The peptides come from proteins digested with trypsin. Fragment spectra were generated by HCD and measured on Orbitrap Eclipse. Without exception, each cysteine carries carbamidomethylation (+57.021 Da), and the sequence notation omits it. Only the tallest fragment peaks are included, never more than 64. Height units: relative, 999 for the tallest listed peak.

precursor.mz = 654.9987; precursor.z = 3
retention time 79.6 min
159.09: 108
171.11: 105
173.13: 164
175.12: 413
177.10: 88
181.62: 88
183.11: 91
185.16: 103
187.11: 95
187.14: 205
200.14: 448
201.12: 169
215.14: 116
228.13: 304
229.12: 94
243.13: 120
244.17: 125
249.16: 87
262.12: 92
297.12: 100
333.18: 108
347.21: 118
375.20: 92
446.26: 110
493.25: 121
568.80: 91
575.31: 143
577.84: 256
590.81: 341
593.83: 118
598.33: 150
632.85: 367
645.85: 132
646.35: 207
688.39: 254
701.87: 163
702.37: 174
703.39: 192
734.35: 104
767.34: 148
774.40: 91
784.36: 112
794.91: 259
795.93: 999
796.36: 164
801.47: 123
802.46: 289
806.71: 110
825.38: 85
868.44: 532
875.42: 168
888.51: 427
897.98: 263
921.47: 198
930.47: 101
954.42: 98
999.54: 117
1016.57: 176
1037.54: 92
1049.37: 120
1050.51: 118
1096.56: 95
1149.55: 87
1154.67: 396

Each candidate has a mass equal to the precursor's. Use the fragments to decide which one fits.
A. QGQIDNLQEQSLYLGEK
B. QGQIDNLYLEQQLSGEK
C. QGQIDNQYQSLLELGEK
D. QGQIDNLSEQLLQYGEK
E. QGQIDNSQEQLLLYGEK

C
The b and y ions that match come to 2 for A, 1 for B, 8 for C, 1 for D and 1 for E.

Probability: 99%
What each peak is:
  333.18 y3
  446.26 y4
  575.31 y5
  688.39 y6
  801.47 y7
  888.51 y8
  1016.57 y9
  784.36 b7
  999.54 y9-NH3
  297.12 b3-NH3
  767.34 b7-NH3